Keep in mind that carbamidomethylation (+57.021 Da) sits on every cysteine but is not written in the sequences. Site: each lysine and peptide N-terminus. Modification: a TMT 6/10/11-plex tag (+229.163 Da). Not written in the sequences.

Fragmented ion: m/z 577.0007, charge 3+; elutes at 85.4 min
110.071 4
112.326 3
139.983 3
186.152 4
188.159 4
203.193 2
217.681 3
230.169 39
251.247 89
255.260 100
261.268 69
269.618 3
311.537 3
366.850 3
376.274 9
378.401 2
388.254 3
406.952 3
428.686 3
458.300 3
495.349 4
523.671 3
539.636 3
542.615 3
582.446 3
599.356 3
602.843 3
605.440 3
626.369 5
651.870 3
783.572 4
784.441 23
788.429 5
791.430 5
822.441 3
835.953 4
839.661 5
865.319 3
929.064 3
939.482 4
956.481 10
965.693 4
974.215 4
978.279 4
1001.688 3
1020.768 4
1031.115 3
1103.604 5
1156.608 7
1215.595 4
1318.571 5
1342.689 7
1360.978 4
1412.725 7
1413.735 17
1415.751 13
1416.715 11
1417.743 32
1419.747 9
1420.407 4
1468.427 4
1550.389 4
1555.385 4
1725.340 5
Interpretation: WKGDGTSYK
Match probability: 90%
Mods: only the fixed ones; Chemical formula: C71[13C]12H128N15[15N]3O21; Theoretical neutral mass: 1727.9815 Da; Share of listed intensity explained: 15%; Bond coverage: 4 of 8; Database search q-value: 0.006; Stretches of unproven order: W1-K2, G3-D4, G5-T6, S7-Y8
Peak annotations: 230.169 = tag ion, 376.274 = y1+, 388.254 = a1+, 626.369 = y3+, 784.441 = y5+, 956.481 = y7+, 1103.604 = b6+

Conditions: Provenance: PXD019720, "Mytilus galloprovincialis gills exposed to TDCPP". The sample was obtained from Mytilus galloprovincialis. Recorded for this sample: run type: fraction series; material: gills; mixed conditions: control, solvent control (acetone) and TDCPP 10 µg/L at 7 and 28 days; extract: high pH reversed-phase peptide fraction; fraction: fraction 7. Digest: trypsin. These spectra were measured on LTQ Orbitrap Elite.